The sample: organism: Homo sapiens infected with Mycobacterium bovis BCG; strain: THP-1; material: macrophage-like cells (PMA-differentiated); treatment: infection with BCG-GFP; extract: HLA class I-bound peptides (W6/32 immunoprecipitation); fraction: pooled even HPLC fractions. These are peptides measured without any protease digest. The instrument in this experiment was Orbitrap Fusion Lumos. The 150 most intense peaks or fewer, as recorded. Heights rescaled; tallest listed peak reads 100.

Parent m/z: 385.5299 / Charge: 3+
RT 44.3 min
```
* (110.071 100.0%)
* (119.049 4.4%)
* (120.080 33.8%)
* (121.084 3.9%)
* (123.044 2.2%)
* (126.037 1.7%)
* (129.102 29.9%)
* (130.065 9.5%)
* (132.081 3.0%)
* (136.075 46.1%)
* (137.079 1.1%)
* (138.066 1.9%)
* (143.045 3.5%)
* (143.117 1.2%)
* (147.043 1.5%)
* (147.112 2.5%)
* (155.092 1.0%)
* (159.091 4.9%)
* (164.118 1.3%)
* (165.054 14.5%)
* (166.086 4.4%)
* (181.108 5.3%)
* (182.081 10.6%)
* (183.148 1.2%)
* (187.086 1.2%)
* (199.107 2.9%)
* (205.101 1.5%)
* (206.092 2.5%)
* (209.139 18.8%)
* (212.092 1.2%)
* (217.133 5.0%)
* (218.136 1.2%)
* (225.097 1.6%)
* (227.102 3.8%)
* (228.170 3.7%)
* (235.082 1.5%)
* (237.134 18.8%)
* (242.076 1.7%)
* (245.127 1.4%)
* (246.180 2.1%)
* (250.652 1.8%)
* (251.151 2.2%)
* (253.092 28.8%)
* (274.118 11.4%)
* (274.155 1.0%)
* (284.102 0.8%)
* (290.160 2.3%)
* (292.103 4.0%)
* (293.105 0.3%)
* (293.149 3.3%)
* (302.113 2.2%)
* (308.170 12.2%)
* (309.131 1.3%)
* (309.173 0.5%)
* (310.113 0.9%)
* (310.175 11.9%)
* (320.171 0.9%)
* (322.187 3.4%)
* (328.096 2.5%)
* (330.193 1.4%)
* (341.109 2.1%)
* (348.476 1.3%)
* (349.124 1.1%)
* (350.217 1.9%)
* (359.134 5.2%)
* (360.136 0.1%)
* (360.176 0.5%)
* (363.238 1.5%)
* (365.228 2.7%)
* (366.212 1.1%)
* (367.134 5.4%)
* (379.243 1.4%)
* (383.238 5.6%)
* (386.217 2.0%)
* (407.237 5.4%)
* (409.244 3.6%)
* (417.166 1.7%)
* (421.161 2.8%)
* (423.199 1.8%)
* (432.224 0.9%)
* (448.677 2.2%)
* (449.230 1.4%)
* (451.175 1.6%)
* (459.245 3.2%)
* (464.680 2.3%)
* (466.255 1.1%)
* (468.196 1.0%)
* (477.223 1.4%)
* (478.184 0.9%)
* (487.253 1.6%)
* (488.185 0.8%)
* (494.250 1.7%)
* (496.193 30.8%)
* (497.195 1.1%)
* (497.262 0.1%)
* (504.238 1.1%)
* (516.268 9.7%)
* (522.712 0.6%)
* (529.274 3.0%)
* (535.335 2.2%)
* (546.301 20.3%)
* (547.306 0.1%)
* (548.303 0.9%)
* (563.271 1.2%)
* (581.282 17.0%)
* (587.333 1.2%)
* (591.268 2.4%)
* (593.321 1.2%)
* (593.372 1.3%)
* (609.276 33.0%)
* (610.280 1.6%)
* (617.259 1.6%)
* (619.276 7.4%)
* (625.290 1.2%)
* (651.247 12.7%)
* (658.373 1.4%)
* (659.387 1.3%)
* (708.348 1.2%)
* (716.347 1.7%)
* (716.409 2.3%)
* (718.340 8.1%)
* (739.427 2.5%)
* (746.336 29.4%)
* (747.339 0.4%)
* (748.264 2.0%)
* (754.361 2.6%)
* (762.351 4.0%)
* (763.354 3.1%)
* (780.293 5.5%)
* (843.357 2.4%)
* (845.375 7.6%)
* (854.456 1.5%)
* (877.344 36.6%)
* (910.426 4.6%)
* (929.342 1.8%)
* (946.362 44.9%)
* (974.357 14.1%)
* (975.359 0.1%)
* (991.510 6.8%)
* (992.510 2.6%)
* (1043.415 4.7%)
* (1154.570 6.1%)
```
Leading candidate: HDWGIHVKY
P(correct): 0.99
Could also be: none
Modifications: none | Error: +0.9 ppm | Matched intensity: 53% | Bonds covered: 7 of 8 | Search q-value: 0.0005 | Neutral mass: 1153.568 Da | Residues whose order the peaks leave open: H1-D2
Peak annotations: 110.071 imm H; 136.075 imm Y; 137.079 imm Y M+1; 159.091 imm W; 182.081 y1; 209.139 int. HV-CO; 225.097 a2; 228.170 int. VK; 235.082 b2-H2O; 237.134 int. HV; 251.151 int. IH; 253.092 b2; 274.118 int. DW-CO; 293.149 y2-NH3; 302.113 int. DW; 308.170 int. GIH; 309.173 int. GIH M+1; 310.175 y2; 330.193 y5++; 350.217 int. IHV; 359.134 int. DWG; 360.136 int. DWG M+1; 365.228 int. HVK; 407.237 int. GIHV; 409.244 y3; 421.161 b3-H2O; 468.196 a4; 478.184 b4-H2O; 487.253 b8++; 494.250 int. WGIH; 496.193 b4; 497.195 b4 M+1; 529.274 y4-NH3; 546.301 y4; 547.306 y4 M+1; 581.282 a5; 591.268 b5-H2O; 609.276 b5; 610.280 b5 M+1; 659.387 y5; 716.409 y6; 718.340 a6; 746.336 b6; 747.339 b6 M+1; 1154.570 precursor